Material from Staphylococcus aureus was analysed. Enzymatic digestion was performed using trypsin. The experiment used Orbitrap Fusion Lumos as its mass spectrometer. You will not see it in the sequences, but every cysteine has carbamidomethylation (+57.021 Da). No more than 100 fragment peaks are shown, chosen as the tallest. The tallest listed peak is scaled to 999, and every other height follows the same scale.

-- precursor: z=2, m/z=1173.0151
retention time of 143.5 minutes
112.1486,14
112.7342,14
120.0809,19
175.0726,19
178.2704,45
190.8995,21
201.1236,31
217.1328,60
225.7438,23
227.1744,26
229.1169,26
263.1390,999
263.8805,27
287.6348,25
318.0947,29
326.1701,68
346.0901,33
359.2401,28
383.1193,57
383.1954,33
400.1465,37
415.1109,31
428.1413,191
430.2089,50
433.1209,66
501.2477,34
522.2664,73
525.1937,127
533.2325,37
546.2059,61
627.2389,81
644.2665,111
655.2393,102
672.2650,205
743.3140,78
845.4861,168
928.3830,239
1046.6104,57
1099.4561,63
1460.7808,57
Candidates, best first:
* [Gln->pyro-Glu]-QSDNPFANANGPIDISDDDLPF (90%)
PTMs: cyclisation to pyroglutamate on the N-terminus
Chemical formula: C102H145N25O39
Calculated monoisotopic mass: 2344.0132 Da
Cleavages seen: 7 of 21
Neutral mass: 2344.016 Da
Order not fixed by the main ion series: Q1-N4, N8-A9, N10-G11, P12-L20, P21-F22
Ion assignments: {"y2": 263.1390, "b4": 428.1413, "b5": 525.1937, "b6": 672.2650, "b7": 743.3140, "b9": 928.3830, "b11": 1099.4561, "b6-NH3": 655.2393, "a4": 400.1465, "a6": 644.2665, "int IS": 201.1236, "int ID": 229.1169, "int SDD": 318.0947, "int PID": 326.1701, "int DDD": 346.0901, "int GPID": 383.1954, "int NPFA": 430.2089, "int SDDD": 433.1209, "int PFANA": 501.2477, "immonium F": 120.0809}